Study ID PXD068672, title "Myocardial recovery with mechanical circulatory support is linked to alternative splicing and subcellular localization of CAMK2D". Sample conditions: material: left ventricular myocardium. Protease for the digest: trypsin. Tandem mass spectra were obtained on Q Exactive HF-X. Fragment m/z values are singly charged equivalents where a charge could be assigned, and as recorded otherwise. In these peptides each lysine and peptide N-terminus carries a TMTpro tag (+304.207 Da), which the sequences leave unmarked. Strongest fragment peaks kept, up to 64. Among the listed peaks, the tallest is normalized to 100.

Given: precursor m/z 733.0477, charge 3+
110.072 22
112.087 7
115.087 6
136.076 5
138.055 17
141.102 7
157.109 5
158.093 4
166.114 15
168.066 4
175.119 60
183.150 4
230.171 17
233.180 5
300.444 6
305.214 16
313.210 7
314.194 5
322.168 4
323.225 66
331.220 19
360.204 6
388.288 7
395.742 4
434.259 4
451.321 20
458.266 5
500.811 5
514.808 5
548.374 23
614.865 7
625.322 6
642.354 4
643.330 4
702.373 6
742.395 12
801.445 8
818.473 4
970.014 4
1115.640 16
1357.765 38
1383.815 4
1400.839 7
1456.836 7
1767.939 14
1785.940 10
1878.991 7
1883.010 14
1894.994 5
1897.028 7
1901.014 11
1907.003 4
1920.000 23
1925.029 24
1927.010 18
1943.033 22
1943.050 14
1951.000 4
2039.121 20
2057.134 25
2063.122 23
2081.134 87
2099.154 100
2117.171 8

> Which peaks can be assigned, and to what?
y1 = 175.119, y2 = 331.220, y2²⁺ = 166.114, b1 = 434.259, b3²⁺ = 360.204, b4 = 818.473, b5²⁺ = 458.266, b6²⁺ = 514.808, b7 = 1115.640, b8²⁺ = 614.865, b9 = 1357.765, b10 = 1456.836, y1-H2O = 157.109, y1-NH3 = 158.093, y2-H2O = 313.210, y2-NH3 = 314.194, y5-H3PO4 = 643.330, y5-H3PO4²⁺ = 322.168, y6-H3PO4 = 742.395, b3-NH3 = 702.373, b4-NH3 = 801.445, b14-H3PO4 = 1925.029, R-NH3 immonium = 112.087, cleaved tag = 305.214

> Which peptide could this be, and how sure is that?
EREVPISLEVS[Phospho]QDRR
Confidence: confident

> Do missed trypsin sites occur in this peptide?
2, namely after R2 and R14.

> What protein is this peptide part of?
Synemin (SYNM, O15061), residues 574 to 588.

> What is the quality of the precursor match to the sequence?
With a calculated m/z of 733.0481, the error comes to -0.5 ppm.

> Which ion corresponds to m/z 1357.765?
The annotation at m/z 1357.765 is b9, which stands for the first 9 residues (EREVPISLE), charge 1+.